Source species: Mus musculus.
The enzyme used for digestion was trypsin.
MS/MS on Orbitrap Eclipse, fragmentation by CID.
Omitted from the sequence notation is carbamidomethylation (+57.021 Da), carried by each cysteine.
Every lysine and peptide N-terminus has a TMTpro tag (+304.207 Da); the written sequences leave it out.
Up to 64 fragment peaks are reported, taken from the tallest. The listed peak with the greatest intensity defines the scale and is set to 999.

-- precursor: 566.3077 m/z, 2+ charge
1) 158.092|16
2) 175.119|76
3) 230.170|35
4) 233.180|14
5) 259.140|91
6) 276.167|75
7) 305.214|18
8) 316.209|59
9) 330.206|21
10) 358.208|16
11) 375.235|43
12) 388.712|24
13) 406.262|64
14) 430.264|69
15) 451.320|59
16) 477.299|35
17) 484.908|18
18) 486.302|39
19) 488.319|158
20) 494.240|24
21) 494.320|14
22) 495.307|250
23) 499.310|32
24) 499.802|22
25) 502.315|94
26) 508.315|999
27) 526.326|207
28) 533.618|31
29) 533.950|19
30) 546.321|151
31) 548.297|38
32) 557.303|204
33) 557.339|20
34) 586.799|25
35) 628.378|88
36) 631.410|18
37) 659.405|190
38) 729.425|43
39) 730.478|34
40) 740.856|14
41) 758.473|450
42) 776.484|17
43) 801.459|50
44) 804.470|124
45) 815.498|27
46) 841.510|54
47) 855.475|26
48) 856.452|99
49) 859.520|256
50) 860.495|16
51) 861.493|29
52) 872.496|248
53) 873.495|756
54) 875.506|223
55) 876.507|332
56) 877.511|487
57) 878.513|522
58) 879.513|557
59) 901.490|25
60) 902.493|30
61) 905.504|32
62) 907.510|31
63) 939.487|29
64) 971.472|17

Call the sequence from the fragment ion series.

For precursor m/z 566.3077 and charge 2+: neutral mass 1130.601 Da.

y series from the C-terminal end, starting value H2O + H+ (19.018):
y1 175.119: +156.101 = R
y2 276.167: +101.048 = T
y3 375.235: +99.068 = V
y4 488.319: +113.084 = L/I
Subtract the last y ion from the whole peptide (MH+): 643.29 = a gap (residues unknown)

b series, N-terminal residue first, counted from a proton (1.007):
b1 406.262: +405.255 = T with the terminal +304.21
b2 477.299: +71.037 = A
b 856.452: +379.153 = a gap (residues unknown)
Final b -> MH+ less water: 257.15 = a gap (could be R + T, in either order)

b 477.299 plus y 488.319 differs from the neutral mass plus two protons by 167.00 = S(+79.97)

The match is the peptide TAS[+79.9663]LVTR. Its calculated mass is 1130.602 Da. Note that the steps do not separate L from I.

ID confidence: 99%
Fragment ions:
ion	m/z
b(5)-H3PO4	758.473
b(6)-H3PO4	859.520
precursor-H2O++	557.303
b(4)-H3PO4	659.405
y(4)	488.319
b(3)-H3PO4	546.321
b(5)	856.452
y(2)-NH3	259.140
y(6)-H3PO4	628.378
y(1)	175.119
y(2)	276.167
b(1)	406.262
y(3)	375.235
b(2)	477.299
b(6)-H2O	939.487
y(5)-H3PO4	557.339
whole tag	305.214
y(3)-NH3	358.208
y(1)-NH3	158.092